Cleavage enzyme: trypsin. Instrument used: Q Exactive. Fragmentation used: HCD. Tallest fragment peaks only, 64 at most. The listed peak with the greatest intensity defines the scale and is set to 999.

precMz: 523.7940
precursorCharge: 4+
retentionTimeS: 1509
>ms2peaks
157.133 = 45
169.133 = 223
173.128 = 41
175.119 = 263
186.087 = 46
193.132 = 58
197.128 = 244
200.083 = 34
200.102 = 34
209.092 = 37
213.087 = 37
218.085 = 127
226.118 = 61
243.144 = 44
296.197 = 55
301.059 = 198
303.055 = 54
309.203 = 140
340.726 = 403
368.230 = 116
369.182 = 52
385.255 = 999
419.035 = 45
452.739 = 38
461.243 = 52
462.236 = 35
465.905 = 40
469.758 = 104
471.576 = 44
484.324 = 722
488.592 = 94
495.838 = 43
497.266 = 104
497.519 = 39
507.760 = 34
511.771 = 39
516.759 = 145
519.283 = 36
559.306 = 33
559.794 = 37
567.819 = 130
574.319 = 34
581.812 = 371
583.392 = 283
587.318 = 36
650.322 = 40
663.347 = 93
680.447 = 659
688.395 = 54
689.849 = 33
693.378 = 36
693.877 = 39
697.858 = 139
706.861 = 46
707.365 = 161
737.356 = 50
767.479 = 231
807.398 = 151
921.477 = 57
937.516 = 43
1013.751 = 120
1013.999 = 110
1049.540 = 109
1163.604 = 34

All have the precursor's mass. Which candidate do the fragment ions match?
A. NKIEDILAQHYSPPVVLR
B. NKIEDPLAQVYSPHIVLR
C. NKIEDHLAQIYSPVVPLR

The peptide is NKIEDHLAQIYSPVVPLR (C). b and y ion matches: 10 for A, 2 for B and 18 for C.

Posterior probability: 99%
Annotation: 385.255 y3 | 484.324 y4 | 680.447 y6 | 340.726 y6(2+) | 581.812 b10(2+) | 583.392 y5 | 175.119 y1 | 197.128 int. PV | 767.479 y7 | 169.133 int. PV-CO | 516.759 b9-NH3(2+) | 697.858 b12-H2O(2+) | 368.230 y3-NH3 | 1049.540 b9 | 663.347 b11(2+) | 226.118 b2-NH3 | 193.132 y3(2+) | 921.477 b8 | 296.197 int. PVV | 461.243 b8(2+) | 369.182 b6(2+) | 737.356 b6 | 706.861 b12(2+) | 471.576 b12(3+) | 243.144 b2 | 200.102 int. AQ